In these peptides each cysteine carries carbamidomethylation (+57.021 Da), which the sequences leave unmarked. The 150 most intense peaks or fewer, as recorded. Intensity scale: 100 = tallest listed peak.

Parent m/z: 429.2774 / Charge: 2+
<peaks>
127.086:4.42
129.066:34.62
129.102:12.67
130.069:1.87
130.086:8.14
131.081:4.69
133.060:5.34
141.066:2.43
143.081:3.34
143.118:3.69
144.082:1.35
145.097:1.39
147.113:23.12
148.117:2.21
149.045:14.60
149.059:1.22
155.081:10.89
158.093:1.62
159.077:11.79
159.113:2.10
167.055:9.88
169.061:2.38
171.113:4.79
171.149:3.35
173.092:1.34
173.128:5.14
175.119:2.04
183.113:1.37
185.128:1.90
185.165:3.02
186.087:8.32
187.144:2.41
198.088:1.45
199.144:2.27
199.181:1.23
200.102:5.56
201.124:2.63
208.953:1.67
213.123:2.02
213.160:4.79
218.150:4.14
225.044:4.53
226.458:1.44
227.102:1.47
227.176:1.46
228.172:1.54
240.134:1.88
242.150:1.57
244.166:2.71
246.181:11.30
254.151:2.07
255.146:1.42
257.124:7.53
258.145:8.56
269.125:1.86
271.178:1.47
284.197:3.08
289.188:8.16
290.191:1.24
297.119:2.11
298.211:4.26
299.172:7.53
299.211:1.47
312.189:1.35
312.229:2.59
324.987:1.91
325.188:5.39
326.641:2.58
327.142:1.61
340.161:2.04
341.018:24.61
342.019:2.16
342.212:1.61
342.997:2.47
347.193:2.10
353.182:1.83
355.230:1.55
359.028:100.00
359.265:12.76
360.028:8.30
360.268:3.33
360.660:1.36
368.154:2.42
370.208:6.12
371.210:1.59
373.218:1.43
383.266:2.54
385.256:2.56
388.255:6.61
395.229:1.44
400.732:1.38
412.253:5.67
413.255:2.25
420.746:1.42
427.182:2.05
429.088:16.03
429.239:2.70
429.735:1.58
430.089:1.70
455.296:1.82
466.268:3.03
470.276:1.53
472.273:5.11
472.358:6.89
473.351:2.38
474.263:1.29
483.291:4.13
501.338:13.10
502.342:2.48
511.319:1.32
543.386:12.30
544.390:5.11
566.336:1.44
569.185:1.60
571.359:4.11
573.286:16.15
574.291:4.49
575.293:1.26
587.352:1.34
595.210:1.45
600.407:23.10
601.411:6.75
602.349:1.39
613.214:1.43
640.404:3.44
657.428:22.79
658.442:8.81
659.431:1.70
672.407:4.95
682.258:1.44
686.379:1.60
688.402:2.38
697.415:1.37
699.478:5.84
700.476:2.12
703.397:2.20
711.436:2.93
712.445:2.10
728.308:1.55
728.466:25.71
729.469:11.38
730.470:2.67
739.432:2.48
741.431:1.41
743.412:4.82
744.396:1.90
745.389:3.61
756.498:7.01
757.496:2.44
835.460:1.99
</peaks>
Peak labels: y1 (147.11), y2 (218.15), y3 (289.19), y4 (388.26), y5 (501.34), y6 (600.41), y7 (699.48), y8 (756.50), b2 (159.08), b3 (258.15), b7 (640.40), b8 (711.44), y1-H2O (129.10), y1-NH3 (130.09), y2-NH3 (201.12), y3-H2O (271.18), b2-H2O (141.07), b3-H2O (240.13), a2 (131.08), internal VAA (242.15), internal IVA (284.20), internal VVI (312.23), internal VIVA (383.27), y1 iso1 (148.12), y3 iso1 (290.19), y5 iso1 (502.34), y6 iso1 (601.41), y7 iso1 (700.48), b8 iso1 (712.45), y8 iso1 (757.50)
Leading candidate: TGVVIVAAK
Reliability: 0.99
PTMs: none
Chemical formula: C39H72N10O11
Theoretical neutral mass: 856.5382 Da
Bond coverage: 8 of 8
Observed mass: 856.540 Da
Order not shown by the fragments: none

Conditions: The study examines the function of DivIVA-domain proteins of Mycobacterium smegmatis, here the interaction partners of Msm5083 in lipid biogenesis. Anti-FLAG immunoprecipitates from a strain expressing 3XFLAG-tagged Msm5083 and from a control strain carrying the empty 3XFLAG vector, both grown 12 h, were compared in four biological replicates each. Digestion: trypsin. MS2 spectra: HCD, acquired on orbitrap.